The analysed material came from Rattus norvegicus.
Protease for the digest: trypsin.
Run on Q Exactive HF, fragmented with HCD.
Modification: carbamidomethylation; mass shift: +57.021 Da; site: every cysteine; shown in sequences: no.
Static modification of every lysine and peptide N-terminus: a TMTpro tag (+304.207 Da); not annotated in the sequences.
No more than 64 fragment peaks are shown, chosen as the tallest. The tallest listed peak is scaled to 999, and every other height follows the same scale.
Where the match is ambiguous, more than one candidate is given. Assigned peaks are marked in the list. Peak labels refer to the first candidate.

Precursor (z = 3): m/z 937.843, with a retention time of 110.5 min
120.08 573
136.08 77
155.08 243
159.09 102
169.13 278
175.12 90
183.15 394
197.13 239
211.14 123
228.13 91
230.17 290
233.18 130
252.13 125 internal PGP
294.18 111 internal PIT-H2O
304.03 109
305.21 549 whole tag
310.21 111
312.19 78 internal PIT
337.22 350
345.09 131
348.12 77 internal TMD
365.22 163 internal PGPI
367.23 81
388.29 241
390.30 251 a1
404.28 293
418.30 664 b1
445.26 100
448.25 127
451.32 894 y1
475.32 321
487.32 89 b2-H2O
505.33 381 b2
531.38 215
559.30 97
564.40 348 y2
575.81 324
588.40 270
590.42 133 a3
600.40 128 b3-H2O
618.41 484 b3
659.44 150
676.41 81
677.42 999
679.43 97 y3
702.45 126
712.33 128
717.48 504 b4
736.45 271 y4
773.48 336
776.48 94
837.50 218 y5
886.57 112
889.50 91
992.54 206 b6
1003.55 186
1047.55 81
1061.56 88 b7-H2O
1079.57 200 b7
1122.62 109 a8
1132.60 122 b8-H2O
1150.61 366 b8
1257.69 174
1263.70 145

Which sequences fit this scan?
LSLVCDSAPGPITMDLTGDLK
Certainty: high

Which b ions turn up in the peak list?
b1, b2, b3, b4, b6, b7 and b8.

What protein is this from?
Rho GDP dissociation inhibitor beta (Arhgdib, A0A8I5ZXI2), residues 114 to 134.

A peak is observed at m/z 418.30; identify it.
m/z 418.30 = b1; the first residue (L), charge 1+.

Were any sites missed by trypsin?
No missed sites.